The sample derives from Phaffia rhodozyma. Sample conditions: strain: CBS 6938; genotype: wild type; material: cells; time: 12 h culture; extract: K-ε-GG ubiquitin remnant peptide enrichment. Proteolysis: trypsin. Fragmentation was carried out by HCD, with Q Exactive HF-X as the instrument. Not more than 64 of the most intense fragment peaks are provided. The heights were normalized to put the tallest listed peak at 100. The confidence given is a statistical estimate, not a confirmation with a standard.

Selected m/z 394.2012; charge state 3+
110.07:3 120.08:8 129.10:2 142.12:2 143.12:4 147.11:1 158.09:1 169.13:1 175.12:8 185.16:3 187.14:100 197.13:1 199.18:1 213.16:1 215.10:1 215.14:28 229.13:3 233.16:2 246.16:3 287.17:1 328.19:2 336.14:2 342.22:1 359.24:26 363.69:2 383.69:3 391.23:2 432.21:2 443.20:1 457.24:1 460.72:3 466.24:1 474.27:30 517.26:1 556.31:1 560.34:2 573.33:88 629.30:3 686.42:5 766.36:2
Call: FLGPHYQYR, probable
Modifications: none; Molecular formula: C57H77N15O13; Calculated mass: 1179.5825 Da; Share of listed intensity explained: 11%; Backbone bonds with an ion: 7 of 8; Protein: Delta 12 fatty acid desaturase (A0A0F7STI1); Location: 379-387; Species: Phaffia rhodozyma; Observed mass: 1179.582 Da
What each peak is:
  110.07 Imm-H
  120.08 Imm-F
  158.09 y1-NH3
  175.12 y1
  233.16 a2
  383.69 y5 2+
  432.21 y6 2+
  460.72 y7 2+
  466.24 y3
  517.26 y8 2+
  629.30 y4
  766.36 y5
Probable co-eluting peptide: TLVDIAR [z=2] - b2 215.14, y2 246.16, y3 359.24, y4 474.27, y5 573.33, y6 686.42